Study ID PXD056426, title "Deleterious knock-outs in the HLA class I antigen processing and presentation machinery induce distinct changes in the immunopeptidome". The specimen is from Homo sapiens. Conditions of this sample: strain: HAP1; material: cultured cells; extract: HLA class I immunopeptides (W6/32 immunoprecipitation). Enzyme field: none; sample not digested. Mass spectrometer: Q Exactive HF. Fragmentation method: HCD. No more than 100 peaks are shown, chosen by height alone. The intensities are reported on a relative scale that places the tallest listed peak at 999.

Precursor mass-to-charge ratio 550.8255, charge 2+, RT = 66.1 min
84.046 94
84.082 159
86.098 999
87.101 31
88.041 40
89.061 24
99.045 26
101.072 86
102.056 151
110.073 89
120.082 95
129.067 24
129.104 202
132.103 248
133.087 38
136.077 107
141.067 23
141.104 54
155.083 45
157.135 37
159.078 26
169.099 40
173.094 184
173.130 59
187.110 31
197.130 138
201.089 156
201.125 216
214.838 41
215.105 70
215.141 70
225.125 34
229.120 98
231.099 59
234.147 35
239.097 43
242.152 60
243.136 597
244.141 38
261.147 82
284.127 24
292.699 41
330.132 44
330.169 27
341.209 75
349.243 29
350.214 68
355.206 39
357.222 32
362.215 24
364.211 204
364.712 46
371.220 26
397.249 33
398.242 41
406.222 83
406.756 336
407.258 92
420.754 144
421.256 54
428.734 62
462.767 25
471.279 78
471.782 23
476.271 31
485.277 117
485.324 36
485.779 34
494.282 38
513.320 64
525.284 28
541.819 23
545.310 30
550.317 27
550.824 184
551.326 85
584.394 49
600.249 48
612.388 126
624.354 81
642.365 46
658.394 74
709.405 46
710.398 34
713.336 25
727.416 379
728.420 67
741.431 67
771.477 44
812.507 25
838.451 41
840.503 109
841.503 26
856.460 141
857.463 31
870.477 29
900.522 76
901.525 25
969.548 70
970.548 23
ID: REKVVDIEI
Confidence: tentative, 50%
Other contenders: REKVVDIEL, tentative, 50%
Leucine and isoleucine cannot be told apart here.
Observed mass: 1099.636 Da
Peaks accounted for for the leading candidate:
- 84.046: immonium E-H2O
- 84.082: immonium K-NH3
- 86.098: immonium L/I
- 87.101: immonium L/I M+1
- 88.041: immonium D
- 102.056: immonium E
- 132.103: y1
- 187.110: int VD-CO
- 201.125: int DI-CO
- 215.105: int VD
- 229.120: int DI
- 243.136: y2-H2O
- 244.141: y2-H2O M+1
- 261.147: y2
- 355.206: b6-H2O++
- 357.222: int EKV
- 364.211: b6++
- 364.712: b6++ M+1
- 420.754: b7++
- 421.256: b7++ M+1
- 476.271: b8-H2O++
- 485.277: b8++
- 485.324: a4
- 485.779: b8++ M+1
- 513.320: b4
- 541.819: prec-H2O++
- 550.824: prec++
- 551.326: prec++ M+1
- 584.394: a5
- 612.388: b5
- 709.405: b6-H2O
- 710.398: b6-H2O M+1
- 727.416: b6
- 728.420: b6 M+1
- 812.507: a7
- 840.503: b7
- 841.503: b7 M+1
- 969.548: b8
- 970.548: b8 M+1